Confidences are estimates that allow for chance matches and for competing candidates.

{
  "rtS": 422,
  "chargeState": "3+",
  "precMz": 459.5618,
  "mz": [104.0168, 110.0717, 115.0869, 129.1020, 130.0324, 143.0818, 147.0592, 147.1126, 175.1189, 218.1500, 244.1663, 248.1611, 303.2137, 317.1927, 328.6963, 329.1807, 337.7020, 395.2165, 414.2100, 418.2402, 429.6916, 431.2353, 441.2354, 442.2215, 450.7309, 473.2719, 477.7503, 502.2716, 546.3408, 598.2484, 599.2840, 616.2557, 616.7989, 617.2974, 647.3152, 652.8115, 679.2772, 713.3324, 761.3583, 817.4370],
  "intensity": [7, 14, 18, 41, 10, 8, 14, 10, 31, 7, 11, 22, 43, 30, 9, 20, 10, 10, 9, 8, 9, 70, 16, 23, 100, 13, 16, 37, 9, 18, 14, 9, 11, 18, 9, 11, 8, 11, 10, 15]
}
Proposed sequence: KVTSGC[+71.0371]NNANAAR - high, 90%
Chemical formula: C53H93N21O20S; Explained intensity: 32%; Bonds covered: 7 of 12; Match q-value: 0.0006; From protein: Glycoside hydrolase family 2 sugar binding (Amuc_0290, B2UMS6); Protein positions: 601-613; Precursor neutral mass: 1375.664 Da; Order not fixed by the main ion series: K1-G5
Annotated peaks: y1 175.1189 | y3 317.1927 | y4 431.2353 | y5 502.2716 | b5 473.2719 | b6 647.3152 | b7 761.3583 | y4-NH3 414.2100 | y6-NH3 599.2840 | y7-NH3 713.3324 | b8-NH3^2+ 429.6916

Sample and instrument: Source species: Akkermansia muciniphila ATCC BAA-835. Proteins were digested with trypsin. MS instrument: Orbitrap Exploris 480 | fragmentation: HCD.